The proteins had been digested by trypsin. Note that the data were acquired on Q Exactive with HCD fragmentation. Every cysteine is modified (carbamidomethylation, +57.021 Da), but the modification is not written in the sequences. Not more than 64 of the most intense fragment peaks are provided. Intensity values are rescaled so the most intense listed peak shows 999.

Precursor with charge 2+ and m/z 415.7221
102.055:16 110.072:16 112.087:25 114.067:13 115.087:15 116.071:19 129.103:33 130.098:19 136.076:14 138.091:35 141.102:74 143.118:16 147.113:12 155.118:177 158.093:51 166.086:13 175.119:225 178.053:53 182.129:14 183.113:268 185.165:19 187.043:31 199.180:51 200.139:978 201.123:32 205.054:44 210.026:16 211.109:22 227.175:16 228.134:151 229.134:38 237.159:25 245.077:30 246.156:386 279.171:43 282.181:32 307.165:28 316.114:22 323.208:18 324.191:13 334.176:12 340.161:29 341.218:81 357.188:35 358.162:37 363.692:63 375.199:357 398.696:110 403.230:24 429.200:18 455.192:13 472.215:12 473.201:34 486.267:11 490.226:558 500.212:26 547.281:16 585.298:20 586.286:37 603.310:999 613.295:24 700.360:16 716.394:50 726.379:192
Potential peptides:
1. NLLDEAR (medium)
2. QVLDEAR (very low)
More than one peptide fits the precursor and some of the fragments.
Precursor neutral mass: 829.430 Da
What each peak is (top candidate): E immonium (102.055), R-NH3 immonium (112.087), y1-NH3 (158.093), y1 (175.119), int(LL-CO) (199.180), a2 (200.139), b2-NH3 (211.109), int(LL) (227.175), b2 (228.134), int(DE) (245.077), y2 (246.156), int(DEA) (316.114), b3-H2O (323.208), b3-NH3 (324.191), b3 (341.218), y3-H2O (357.188), int(LDE) (358.162), y3 (375.199), int(LDEA) (429.200), y4-H2O (472.215), y4-NH3 (473.201), y4 (490.226), y5-NH3 (586.286), y5 (603.310), y6 (716.394)